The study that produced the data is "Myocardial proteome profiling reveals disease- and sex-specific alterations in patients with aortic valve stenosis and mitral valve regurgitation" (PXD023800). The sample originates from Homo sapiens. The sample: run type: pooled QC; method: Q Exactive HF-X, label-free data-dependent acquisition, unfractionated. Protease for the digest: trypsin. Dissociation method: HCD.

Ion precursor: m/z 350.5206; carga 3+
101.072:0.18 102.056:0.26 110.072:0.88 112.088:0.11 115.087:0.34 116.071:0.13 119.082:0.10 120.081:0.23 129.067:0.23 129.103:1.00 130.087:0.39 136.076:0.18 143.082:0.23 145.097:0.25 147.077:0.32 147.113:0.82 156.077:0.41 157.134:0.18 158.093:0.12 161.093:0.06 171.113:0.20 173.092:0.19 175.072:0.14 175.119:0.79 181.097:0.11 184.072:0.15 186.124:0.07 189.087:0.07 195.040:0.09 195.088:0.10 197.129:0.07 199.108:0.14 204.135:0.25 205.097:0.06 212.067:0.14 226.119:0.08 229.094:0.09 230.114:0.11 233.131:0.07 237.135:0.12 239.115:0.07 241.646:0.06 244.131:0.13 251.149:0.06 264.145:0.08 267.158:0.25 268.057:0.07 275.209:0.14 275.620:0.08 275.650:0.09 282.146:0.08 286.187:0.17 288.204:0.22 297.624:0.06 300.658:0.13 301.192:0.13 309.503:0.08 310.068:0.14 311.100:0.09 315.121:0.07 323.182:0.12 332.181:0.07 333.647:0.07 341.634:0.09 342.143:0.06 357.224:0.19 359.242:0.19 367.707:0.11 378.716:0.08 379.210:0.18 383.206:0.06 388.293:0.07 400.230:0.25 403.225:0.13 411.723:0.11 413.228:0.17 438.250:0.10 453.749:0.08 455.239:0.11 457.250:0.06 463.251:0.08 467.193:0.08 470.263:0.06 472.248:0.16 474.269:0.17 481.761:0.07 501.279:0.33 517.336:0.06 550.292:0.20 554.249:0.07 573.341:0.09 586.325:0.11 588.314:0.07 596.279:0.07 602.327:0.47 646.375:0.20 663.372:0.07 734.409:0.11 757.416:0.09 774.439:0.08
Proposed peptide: SSTQEEIKK (confident, 99%)
PTMs: none
Monoisotopic mass: 1048.5401 Da
Precursor mass error: -0.1 ppm
Backbone bonds with an ion: 8 of 8
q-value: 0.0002
From protein: Cofilin-2 (CFL2, Q9Y281)
Residues: 23-31
Organism: Homo sapiens
Observed mass: 1048.540 Da
Residues whose order the peaks leave open: none
Peak annotations: 129.10 -> y1-H2O; 147.11 -> y1; 130.09 -> y1-NH3; 147.08 -> a2; 102.06 -> immonium E; 646.38 -> y5; 101.07 -> immonium Q; 379.21 -> y6-NH3++; 275.21 -> y2; 175.07 -> b2; 438.25 -> y7++; 757.42 -> y6-NH3; 378.72 -> y6-H2O++; 774.44 -> y6; 388.29 -> y3; 481.76 -> y8++; 517.34 -> y4